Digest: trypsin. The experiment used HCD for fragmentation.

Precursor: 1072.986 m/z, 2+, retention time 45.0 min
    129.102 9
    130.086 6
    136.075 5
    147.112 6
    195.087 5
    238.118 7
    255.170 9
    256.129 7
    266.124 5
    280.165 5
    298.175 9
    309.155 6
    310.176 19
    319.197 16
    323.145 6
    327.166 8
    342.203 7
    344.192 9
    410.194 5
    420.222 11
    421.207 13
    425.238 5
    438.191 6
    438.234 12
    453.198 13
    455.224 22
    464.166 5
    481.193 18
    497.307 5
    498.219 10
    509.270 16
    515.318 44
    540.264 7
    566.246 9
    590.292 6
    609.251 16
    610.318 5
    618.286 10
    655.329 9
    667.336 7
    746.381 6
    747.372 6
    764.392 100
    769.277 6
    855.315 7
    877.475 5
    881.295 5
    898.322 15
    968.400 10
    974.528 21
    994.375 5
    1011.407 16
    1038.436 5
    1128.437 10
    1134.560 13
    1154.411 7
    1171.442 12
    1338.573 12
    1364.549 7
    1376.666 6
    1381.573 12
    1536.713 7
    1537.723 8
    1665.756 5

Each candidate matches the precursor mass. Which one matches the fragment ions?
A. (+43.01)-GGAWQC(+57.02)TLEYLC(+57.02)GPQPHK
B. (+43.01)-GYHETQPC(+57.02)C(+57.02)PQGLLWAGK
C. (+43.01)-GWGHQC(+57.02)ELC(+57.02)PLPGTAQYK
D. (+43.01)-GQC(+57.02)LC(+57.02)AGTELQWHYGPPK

C.

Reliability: 99%
Peak assignments: 147.112 [y1]; 310.176 [y2]; 438.234 [y3]; 509.270 [y4]; 610.318 [y5]; 667.336 [y6]; 764.392 [y7]; 877.475 [y8]; 974.528 [y9]; 1134.560 [y10]; 1536.713 [y13]; 481.193 [b4]; 609.251 [b5]; 769.277 [b6]; 898.322 [b7]; 1011.407 [b8]; 1171.442 [b9]; 1381.573 [b11]; 129.102 [y1-H2O]; 130.086 [y1-NH3]; 420.222 [y3-H2O]; 421.207 [y3-NH3]; 746.381 [y7-H2O]; 881.295 [b7-NH3]; 994.375 [b8-NH3]; 1154.411 [b9-NH3]; 1364.549 [b11-NH3]; 453.198 [a4]; 195.087 [int(GH)]; 238.118 [int(PGT-H2O)]; 256.129 [int(PGT)]; 266.124 [int(HQ)]; 323.145 [int(GHQ)]; 327.166 [int(PGTA)]; 455.224 [int(PGTAQ)]; 618.286 [int(PGTAQY)]; 136.075 [imm. Y]; 1537.723 [y13 iso1]